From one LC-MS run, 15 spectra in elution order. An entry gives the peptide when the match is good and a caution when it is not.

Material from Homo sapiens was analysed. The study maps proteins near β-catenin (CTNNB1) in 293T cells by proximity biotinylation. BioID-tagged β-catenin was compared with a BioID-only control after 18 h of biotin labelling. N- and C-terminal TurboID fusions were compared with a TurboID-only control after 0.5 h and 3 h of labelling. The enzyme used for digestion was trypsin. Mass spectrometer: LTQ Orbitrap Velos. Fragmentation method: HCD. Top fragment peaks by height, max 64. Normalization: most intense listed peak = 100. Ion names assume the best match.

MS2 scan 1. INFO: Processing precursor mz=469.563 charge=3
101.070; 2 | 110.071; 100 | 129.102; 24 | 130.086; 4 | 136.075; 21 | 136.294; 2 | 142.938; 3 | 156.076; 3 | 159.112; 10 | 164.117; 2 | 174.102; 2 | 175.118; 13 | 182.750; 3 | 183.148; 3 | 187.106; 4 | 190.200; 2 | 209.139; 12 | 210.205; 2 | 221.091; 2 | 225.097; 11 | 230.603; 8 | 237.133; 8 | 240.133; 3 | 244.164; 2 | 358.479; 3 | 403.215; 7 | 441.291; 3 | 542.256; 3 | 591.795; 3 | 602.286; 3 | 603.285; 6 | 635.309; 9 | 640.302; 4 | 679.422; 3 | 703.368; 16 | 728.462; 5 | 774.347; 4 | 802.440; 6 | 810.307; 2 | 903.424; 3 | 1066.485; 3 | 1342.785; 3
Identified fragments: 175.12: y(1), 403.22: y(7)++, 542.26: y(9)++, 591.80: y(10)++, 635.31: y(11)++, 225.10: b(2), 903.42: y(8)-NH3, 1066.49: y(9)-NH3, 159.11: int(SV-CO), 187.11: int(SV), 110.07: H immonium, 136.08: Y immonium
Leading candidate: HSVYDTTNRTGR - highly likely, 90%
Intensity explained: 56%
Neutral mass: 1405.667 Da
Stretches of unproven order: Y4-D5, T6-G11

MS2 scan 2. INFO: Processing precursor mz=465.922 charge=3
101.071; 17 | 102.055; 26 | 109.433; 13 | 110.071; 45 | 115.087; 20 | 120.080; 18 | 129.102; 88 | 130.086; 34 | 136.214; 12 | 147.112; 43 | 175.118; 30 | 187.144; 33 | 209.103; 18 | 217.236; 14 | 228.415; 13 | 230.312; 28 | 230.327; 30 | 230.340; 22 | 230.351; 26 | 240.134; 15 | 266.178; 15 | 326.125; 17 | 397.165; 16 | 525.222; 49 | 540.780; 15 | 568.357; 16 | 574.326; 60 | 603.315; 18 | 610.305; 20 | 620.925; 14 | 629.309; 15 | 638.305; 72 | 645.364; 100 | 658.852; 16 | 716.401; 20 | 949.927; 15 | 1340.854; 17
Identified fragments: 147.11: y(1), 574.33: y(7), 645.36: y(8), 326.13: b(3), 397.17: b(4), 525.22: b(6), 638.31: b(7), 129.10: y(1)-H2O, 130.09: y(1)-NH3, 610.31: a(7), 209.10: int(HA), 110.07: H immonium
Leading candidate: MGHAGAIIAGGKGGAK - highly likely, 90%
Intensity explained: 54%
Neutral mass: 1394.744 Da
Stretches of unproven order: M1-H3, G5-A6, G10-A15

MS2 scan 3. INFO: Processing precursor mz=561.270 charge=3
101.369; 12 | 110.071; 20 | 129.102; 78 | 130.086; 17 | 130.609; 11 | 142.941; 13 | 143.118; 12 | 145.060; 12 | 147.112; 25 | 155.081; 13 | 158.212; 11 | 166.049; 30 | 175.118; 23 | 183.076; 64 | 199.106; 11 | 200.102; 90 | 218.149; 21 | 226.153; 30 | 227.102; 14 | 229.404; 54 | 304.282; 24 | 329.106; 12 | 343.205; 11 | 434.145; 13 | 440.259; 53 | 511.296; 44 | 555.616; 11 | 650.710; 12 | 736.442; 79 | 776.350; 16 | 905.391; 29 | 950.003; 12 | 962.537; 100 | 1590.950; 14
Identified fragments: -
Leading candidate: no reliable match
Neutral mass: 1680.788 Da

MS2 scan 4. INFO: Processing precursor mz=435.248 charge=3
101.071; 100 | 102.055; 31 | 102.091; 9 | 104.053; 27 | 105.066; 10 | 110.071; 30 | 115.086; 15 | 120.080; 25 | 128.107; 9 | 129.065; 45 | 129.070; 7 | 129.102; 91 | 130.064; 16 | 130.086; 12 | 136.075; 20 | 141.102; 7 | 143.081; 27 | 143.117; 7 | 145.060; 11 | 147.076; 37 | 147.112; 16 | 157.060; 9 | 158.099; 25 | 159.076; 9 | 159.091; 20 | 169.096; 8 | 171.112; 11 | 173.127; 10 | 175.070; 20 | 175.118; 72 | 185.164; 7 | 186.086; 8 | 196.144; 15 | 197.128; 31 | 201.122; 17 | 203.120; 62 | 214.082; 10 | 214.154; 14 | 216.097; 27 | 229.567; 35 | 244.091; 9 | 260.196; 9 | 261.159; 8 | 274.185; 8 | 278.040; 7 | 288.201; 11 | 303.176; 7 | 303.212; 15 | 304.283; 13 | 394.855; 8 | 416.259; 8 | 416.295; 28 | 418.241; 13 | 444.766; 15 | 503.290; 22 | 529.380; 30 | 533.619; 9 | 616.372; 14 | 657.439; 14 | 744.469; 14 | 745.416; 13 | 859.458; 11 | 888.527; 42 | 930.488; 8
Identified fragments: 175.12: y(1), 303.21: y(2), 416.30: y(3), 529.38: y(4), 657.44: y(5), 744.47: y(6), 416.26: y(7)++, 888.53: y(8), 444.77: y(8)++, 175.07: b(2), 157.06: b(2)-H2O, 147.08: a(2), 101.07: Q immonium
Leading candidate: SSQIGSSQLLKR - almost certain, 99%
Intensity explained: 31%
Neutral mass: 1302.722 Da
Stretches of unproven order: Q3-I4
Likely co-fragmented peptide: MVAAANEIAKER (3+, m/z 434.90): 503.29: y(4), 616.37: y(5), 745.42: y(6), 859.46: y(7), 930.49: y(8)

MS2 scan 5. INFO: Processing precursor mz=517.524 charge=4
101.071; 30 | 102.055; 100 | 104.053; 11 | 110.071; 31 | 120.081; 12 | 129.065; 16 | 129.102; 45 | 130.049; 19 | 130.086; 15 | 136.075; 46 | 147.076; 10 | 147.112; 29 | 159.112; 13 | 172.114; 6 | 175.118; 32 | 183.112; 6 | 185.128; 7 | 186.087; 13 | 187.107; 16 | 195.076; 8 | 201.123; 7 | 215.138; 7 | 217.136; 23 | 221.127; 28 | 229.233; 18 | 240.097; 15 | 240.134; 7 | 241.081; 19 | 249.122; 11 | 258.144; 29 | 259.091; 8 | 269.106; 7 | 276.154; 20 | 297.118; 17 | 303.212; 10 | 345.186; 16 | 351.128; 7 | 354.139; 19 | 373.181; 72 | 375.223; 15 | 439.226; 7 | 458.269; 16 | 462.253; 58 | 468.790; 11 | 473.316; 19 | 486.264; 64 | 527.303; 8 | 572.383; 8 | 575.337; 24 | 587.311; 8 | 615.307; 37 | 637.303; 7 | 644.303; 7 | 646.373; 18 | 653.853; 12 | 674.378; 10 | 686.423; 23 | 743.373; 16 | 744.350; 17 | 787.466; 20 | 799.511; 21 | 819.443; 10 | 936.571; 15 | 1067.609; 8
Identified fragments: 147.11: y(1), 303.21: y(2), 473.32: y(4), 572.38: y(5), 686.42: y(6), 799.51: y(7), 936.57: y(8), 468.79: y(8)++, 1067.61: y(9), 373.18: b(3), 486.26: b(4), 615.31: b(5), 744.35: b(6), 129.10: y(1)-H2O, 130.09: y(1)-NH3, 653.85: y(11)-NH3++, 345.19: a(3), 458.27: a(4), 587.31: a(5), 101.07: Q immonium, 102.06: E immonium, 104.05: M immonium, 110.07: H immonium
Leading candidate: RSELEEQQMHLNVGLRK - almost certain, 99%
Intensity explained: 49%
Neutral mass: 2066.067 Da
Stretches of unproven order: R1-E3, G14-L15

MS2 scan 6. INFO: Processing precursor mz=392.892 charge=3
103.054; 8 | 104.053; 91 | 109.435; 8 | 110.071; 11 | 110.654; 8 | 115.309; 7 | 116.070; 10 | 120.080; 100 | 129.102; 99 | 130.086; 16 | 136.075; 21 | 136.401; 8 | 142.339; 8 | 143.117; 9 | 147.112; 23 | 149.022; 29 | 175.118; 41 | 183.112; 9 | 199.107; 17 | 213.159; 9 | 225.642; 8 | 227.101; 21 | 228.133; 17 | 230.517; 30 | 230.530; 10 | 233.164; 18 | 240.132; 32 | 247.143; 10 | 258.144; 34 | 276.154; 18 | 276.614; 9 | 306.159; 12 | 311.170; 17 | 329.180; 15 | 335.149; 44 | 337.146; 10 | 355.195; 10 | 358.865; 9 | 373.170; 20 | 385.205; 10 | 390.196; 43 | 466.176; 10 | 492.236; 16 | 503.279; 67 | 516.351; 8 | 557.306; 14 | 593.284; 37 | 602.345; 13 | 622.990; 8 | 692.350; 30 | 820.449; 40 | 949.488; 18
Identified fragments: 147.11: y(1), 276.15: y(2), 390.20: y(3), 503.28: y(4), 602.35: y(5), 820.45: y(7), 258.14: b(2), 129.10: y(1)-H2O, 130.09: y(1)-NH3, 373.17: y(3)-NH3, 240.13: b(2)-H2O, 557.31: b(5)-H2O, 329.18: b(6)-NH3++, 120.08: F immonium
Leading candidate: EKVFAVLNEK - almost certain, 99%
Intensity explained: 45%
Neutral mass: 1175.654 Da
Stretches of unproven order: E1-K2, F4-A5

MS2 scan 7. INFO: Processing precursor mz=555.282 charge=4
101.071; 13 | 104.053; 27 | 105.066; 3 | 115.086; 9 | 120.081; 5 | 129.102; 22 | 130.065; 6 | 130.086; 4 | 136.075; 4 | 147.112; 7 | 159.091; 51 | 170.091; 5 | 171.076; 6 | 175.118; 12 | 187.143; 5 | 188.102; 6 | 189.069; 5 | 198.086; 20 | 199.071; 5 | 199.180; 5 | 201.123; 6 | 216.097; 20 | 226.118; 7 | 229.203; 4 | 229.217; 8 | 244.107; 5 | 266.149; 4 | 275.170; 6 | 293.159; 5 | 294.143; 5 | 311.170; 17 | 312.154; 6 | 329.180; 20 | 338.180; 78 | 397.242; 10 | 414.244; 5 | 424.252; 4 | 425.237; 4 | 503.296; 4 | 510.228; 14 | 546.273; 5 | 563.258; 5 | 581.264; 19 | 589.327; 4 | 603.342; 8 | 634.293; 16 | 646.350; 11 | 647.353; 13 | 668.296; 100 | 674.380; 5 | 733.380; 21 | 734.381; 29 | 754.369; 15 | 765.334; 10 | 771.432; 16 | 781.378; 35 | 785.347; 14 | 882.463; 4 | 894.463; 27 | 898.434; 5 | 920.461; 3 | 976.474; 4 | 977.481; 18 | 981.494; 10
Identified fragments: -
Leading candidate: unknown
Neutral mass: 2217.099 Da
Several fragments fit a peptide of similar m/z: MGWSGSGGLGAK (2+, m/z 554.27): 147.11: y(1), 189.07: b(2), 275.17: y(3), 589.33: y(7), 646.35: y(8), 733.38: y(9), 976.47: y(11)

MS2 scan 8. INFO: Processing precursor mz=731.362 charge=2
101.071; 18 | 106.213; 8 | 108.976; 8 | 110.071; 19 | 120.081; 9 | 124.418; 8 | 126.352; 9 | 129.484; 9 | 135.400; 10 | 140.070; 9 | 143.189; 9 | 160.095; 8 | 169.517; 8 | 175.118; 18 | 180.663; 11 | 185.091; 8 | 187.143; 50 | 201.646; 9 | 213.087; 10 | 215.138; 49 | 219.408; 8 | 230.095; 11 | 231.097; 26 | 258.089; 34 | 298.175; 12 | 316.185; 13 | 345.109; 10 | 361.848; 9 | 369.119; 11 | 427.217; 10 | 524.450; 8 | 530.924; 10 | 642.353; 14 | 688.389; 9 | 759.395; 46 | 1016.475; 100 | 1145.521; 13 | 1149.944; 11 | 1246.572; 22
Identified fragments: -
Leading candidate: unidentified
Neutral mass: 1460.709 Da

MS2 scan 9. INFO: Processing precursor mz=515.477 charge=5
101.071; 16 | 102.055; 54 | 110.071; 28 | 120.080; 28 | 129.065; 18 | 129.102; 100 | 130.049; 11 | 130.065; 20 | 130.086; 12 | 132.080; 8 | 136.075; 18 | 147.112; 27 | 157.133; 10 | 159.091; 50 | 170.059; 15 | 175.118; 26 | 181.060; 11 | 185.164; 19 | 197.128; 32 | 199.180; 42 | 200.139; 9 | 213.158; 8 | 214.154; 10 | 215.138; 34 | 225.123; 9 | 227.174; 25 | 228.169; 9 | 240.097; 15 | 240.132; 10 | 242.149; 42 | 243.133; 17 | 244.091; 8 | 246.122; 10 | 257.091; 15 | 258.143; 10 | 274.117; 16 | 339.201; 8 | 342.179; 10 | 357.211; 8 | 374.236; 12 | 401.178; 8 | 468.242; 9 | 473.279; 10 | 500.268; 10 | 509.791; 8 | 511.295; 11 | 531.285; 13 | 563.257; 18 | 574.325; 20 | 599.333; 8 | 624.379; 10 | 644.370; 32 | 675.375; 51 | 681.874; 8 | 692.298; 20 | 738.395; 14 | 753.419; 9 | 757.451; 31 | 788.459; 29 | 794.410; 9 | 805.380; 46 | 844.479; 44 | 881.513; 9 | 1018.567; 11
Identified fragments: 147.11: y(1), 374.24: y(3), 511.30: y(4), 624.38: y(5), 753.42: y(6), 881.51: y(7), 1018.57: y(8), 509.79: y(8)++, 738.40: y(12)++, 228.17: b(2), 357.21: b(3), 599.33: b(5), 129.10: y(1)-H2O, 130.09: y(1)-NH3, 794.41: y(13)-NH3++, 339.20: b(3)-H2O, 101.07: Q immonium, 102.06: E immonium, 110.07: H immonium
Leading candidate: VKELEEQLENETLHKEIHNLK - almost certain, 99%
Intensity explained: 29%
Neutral mass: 2572.349 Da
Stretches of unproven order: V1-K2, L4-E5, E6-E9, N10-L13, N19-L20

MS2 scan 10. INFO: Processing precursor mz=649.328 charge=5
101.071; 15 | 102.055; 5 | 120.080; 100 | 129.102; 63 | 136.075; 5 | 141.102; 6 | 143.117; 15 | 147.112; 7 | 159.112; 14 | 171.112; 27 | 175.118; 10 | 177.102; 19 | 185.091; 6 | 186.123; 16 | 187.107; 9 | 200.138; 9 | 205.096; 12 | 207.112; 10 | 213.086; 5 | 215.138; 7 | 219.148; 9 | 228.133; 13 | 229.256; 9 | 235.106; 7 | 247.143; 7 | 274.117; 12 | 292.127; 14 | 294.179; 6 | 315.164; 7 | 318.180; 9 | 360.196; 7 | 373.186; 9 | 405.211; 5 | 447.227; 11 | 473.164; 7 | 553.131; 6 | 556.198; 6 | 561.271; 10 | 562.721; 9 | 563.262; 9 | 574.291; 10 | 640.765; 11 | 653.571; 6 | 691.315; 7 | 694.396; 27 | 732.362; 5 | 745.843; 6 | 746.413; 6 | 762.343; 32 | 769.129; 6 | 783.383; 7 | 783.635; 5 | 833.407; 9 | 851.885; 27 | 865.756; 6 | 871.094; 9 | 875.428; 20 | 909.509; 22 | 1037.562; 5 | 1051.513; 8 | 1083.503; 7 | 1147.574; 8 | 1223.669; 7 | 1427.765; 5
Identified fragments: 175.12: y(1), 360.20: y(4), 447.23: y(5), 561.27: y(6), 762.34: y(8), 875.43: y(9), 1147.57: y(12), 574.29: y(12)++, 745.84: y(15)++, 851.89: y(17)++, 871.09: y(25)+++, 171.11: b(2), 318.18: b(3), 405.21: b(4), 143.12: a(2), 274.12: int(GFS-H2O), 292.13: int(GFS), 315.16: int(SVQ), 556.20: int(PDNND), 101.07: Q immonium, 102.06: E immonium, 120.08: F immonium
Leading candidate: IGFSVQPDRLELGKPDNNDGSKLNSNSGAGR - highly likely, 90%
Intensity explained: 46%
Neutral mass: 3241.604 Da
Stretches of unproven order: I1-G2, V5-Q6, P7-K14, P15-D16, N17-D19, G20-K22, N24-S25, G28-G30

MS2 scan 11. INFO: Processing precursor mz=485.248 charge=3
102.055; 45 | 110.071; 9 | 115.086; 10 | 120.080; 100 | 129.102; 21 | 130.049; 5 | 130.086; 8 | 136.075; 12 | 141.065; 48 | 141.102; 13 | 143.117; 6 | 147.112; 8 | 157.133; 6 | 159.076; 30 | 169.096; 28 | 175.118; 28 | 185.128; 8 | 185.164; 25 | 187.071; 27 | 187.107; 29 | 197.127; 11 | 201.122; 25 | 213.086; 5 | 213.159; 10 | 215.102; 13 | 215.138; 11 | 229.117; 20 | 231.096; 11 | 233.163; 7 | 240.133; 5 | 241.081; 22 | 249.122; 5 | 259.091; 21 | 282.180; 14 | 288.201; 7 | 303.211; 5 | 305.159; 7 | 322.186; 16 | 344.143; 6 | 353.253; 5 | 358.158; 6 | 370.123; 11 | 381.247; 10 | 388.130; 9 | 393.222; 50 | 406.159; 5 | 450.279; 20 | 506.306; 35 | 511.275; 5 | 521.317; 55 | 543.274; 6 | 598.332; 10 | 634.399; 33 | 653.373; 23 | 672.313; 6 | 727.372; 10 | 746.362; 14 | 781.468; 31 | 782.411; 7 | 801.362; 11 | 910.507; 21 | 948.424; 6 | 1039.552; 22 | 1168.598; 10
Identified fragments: 175.12: y(1), 322.19: y(2), 393.22: y(3), 506.31: y(4), 653.37: y(5), 782.41: y(6), 543.27: b(5), 672.31: b(6), 801.36: b(7), 948.42: b(8), 305.16: y(2)-NH3, 727.37: precursor++, 344.14: int(DVE), 358.16: int(VEE), 370.12: int(EEE-H2O), 388.13: int(EEE), 406.16: int(EEF), 102.06: E immonium, 120.08: F immonium
Leading candidate: KADVEEEFLAFR - more likely than not, 75% / ADVEEEFLAFRK - less likely, 25%
Neutral mass: 1452.722 Da

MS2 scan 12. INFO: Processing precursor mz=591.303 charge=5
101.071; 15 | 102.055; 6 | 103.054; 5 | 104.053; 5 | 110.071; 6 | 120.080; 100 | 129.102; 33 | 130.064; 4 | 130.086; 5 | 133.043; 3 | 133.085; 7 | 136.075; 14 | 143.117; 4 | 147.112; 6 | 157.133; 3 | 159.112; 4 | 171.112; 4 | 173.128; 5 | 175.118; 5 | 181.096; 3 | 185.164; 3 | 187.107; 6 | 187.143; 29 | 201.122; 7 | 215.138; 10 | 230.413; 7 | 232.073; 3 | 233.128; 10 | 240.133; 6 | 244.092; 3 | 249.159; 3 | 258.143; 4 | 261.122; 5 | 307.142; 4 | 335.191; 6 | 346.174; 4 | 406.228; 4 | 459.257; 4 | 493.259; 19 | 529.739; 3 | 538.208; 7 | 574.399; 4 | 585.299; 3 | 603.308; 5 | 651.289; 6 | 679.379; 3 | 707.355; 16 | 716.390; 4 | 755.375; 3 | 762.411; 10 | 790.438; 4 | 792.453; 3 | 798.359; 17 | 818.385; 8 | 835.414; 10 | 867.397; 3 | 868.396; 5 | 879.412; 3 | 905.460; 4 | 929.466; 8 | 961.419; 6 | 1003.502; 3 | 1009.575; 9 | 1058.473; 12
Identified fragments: -
Leading candidate: unassigned
Neutral mass: 2951.479 Da

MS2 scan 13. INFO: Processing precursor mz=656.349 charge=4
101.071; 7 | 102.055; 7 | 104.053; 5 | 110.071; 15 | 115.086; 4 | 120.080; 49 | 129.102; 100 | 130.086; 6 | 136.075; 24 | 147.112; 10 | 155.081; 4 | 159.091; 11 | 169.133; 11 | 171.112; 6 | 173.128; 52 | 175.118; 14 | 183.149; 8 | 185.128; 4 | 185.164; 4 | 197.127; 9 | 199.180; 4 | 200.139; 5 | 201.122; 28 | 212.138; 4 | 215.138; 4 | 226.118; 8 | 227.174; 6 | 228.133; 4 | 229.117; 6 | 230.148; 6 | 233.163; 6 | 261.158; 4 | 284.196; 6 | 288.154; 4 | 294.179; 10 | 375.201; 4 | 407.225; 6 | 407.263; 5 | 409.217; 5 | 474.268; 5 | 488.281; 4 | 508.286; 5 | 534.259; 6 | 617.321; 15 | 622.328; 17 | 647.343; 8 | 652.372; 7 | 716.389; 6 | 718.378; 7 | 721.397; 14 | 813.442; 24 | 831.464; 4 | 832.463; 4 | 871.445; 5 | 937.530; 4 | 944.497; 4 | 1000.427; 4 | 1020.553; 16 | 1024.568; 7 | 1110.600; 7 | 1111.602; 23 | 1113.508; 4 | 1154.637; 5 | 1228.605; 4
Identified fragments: 175.12: y(1), 409.22: y(3), 508.29: y(4), 622.33: y(5), 721.40: y(6), 1020.55: y(9), 944.50: y(16)++, 230.15: b(2), 832.46: y(7)-NH3, 212.14: b(2)-H2O, 375.20: b(3)-H2O, 102.06: E immonium, 110.07: H immonium, 120.08: F immonium, 136.08: Y immonium
Leading candidate: TKYDNLHLEDLFIGNKVNVFSR - highly likely, 90%
Intensity explained: 28%
Neutral mass: 2621.367 Da
Stretches of unproven order: T1-K2, Y3-L6, H7-I13, G14-K16, F20-S21

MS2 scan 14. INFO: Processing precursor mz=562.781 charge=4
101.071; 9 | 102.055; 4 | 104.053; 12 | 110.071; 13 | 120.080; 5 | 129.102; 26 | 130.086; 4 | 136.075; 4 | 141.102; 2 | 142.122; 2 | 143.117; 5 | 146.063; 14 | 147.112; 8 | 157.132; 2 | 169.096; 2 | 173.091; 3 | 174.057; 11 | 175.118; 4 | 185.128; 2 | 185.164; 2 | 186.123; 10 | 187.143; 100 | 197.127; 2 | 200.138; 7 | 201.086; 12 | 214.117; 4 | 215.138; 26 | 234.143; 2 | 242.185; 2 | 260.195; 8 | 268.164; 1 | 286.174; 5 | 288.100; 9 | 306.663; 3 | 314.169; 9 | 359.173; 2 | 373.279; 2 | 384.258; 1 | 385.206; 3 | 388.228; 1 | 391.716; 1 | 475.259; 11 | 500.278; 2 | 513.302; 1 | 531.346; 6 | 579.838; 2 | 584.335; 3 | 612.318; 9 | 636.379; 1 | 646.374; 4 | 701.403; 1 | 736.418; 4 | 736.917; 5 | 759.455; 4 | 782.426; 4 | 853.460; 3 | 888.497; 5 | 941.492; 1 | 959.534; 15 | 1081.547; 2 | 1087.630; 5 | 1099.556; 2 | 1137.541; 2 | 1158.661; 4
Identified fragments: 175.12: y(1), 388.23: y(3), 475.26: y(4), 612.32: y(5), 306.66: y(5)++, 782.43: y(7), 391.72: y(7)++, 853.46: y(8), 174.06: b(1), 288.10: b(2), 146.06: a(1), 359.17: a(3), 214.12: int(AAA), 104.05: M immonium, 110.07: H immonium
Leading candidate: (ac)-MNVIDHVRDMAAAGLHSNVR - highly likely, 90%
Intensity explained: 23%
Neutral mass: 2247.095 Da
Stretches of unproven order: V3-A12, G14-L15, N18-V19
Likely co-fragmented peptide: TLAEIAKAELDGTILK (3+, m/z 562.66): 147.11: y(1), 215.14: b(2), 260.20: y(2), 286.17: b(3), 373.28: y(3), 531.35: y(5), 646.37: y(6), 759.46: y(7), 888.50: y(8), 959.53: y(9), 1087.63: y(10), 1158.66: y(11)

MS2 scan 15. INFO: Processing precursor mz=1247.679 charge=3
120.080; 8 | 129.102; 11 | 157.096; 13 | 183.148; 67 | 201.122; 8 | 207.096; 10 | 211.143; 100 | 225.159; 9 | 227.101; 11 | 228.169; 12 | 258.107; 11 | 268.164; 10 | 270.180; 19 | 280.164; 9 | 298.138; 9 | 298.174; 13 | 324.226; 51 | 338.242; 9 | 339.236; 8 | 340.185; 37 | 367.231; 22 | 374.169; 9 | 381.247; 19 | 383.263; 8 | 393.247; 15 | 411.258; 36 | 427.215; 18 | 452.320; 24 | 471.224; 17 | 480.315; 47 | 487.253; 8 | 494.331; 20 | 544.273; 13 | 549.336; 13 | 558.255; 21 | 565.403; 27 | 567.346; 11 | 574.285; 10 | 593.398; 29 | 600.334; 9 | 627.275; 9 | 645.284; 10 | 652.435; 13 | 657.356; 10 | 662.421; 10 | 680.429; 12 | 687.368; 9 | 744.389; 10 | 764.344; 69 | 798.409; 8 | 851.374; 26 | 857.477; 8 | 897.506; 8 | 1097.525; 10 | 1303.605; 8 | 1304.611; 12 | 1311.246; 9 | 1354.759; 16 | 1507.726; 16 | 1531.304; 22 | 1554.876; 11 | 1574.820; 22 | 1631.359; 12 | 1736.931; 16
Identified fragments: 207.10: y(2), 764.34: y(7), 851.37: y(8), 1507.73: y(14), 1531.30: y(28)++, 1574.82: y(29)++, 1631.36: y(30)++, 157.10: b(2), 270.18: b(3), 367.23: b(4), 480.32: b(5), 593.40: b(6), 680.43: b(7), 662.42: b(7)-H2O, 129.10: a(2), 339.24: a(4), 452.32: a(5), 565.40: a(6), 652.44: a(7), 268.16: int(GLP), 280.16: int(LSP-H2O), 298.14: int(PEA), 298.17: int(LSP), 324.23: int(LPL), 340.19: int(PLE), 374.17: int(PEF), 381.25: int(GLPL), 411.26: int(PLLS), 427.22: int(LSPE), 471.22: int(PLEM), 487.25: int(PEFL), 544.27: int(PEAFV), 558.26: int(PLEMS), 600.33: int(PEFLL), 645.28: int(PLEMSS), 657.36: int(PEAFVL), 120.08: F immonium
Leading candidate: VGLPLLSPEFLLTGVLKQEAKPEAFVLSPLEMSST - highly likely, 90%
Intensity explained: 62%
Neutral mass: 3740.015 Da
Stretches of unproven order: V1-G2, P8-K21, P22-L27, P29-S33, S34-T35